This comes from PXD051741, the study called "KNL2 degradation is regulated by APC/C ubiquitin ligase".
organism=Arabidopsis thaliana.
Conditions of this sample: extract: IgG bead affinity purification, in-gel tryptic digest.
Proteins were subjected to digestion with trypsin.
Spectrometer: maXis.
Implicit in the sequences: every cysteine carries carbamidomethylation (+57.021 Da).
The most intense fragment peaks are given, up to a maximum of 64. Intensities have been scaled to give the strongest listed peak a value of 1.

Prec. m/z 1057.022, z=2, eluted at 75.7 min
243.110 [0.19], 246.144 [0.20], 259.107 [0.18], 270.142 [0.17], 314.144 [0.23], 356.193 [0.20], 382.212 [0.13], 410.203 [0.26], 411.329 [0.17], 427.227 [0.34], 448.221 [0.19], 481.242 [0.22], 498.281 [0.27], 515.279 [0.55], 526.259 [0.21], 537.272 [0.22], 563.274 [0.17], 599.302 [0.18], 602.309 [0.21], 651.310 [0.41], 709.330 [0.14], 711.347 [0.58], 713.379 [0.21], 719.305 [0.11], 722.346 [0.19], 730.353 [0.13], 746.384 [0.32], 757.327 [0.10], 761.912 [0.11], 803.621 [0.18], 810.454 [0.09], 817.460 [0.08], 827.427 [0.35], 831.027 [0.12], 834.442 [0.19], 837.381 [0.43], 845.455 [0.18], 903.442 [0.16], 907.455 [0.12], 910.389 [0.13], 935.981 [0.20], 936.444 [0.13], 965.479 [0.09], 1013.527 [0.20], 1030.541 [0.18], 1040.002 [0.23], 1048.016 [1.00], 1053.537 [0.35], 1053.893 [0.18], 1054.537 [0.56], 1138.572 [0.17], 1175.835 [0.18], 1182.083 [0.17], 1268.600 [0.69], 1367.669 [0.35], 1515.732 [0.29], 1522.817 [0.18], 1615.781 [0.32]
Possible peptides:
1. QNLAATFVNAFVN(+0.98)AGFGQDK | near certain
PTMs: deamidation on N13; Elemental formula: C95H141N25O30; Calculated monoisotopic mass: 2112.0276 Da; Cleavages seen: 11 of 19; Protein: 26S proteasome non-ATPase regulatory subunit 2 homolog A (RPN1A, Q9SIV2); Location: 368-387; Protein's organism: Arabidopsis thaliana; Neutral mass: 2112.029 Da; Order not fixed by the main ion series: Q1-N2, T6-F7, N9-A10, G15-K20
Marked peaks:
ion	m/z
b2	243.11
b3	356.19
b4-NH3	410.20
b4	427.23
b5-NH3	481.24
y6	651.31
y7	722.35
b7	746.38
a8	817.46
b8-H2O	827.43
y8	837.38
b8	845.46
y18 2+	935.98
y9	936.44
b10	1030.54
parent-H2O 2+	1048.02
y12	1268.60
y13	1367.67
y15	1615.78